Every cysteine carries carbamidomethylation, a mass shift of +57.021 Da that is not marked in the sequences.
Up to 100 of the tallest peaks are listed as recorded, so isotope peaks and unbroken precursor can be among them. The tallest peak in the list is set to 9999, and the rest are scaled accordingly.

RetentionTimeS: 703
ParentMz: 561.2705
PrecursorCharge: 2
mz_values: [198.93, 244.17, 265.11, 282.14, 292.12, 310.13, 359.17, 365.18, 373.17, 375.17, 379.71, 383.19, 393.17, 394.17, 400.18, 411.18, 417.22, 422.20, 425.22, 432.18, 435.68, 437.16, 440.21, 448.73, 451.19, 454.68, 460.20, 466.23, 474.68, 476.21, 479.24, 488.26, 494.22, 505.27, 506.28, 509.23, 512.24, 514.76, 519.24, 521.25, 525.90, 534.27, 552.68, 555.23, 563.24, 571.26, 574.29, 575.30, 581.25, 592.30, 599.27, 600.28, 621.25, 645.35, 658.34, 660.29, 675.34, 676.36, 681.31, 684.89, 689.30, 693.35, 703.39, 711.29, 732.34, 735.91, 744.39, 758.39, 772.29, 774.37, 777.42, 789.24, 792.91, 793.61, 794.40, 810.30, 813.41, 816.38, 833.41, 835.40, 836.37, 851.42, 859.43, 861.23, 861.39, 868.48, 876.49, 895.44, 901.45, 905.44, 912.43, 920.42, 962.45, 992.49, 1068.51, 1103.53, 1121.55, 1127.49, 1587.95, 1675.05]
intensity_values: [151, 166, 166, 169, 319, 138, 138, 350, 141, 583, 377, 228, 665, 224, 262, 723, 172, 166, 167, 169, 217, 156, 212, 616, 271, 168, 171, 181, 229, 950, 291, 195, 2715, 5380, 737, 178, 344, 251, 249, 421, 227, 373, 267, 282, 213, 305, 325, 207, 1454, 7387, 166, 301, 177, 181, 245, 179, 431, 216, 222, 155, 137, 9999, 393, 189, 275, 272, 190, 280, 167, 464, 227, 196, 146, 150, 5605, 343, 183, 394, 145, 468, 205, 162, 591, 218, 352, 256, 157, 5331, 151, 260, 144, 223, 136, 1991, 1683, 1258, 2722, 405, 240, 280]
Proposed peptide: EPTTTSPGGFK (99%)
Monoisotopic mass: 1120.5401 Da | Mass error: -12.1 ppm | Share of listed intensity explained: 54% | Backbone bonds with an ion: 6 of 10 | Neutral mass: 1120.526 Da | Stretches of unproven order: P7-K11
Marked peaks: 359.17 int PGGF, 411.18 b4-H2O, 505.27 y5, 574.29 y6-H2O, 575.30 y6-H2O 13C, 592.30 y6, 599.27 b6-H2O, 675.34 y7-H2O, 693.35 y7, 794.40 y8, 895.44 y9, 992.49 y10

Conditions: The sample material stems from Periconia digitata. Conditions of this sample: strain: Y3 (CNCM I-4278); material: mycelium. Digestion of the proteins employed trypsin. These spectra were measured on timsTOF Pro.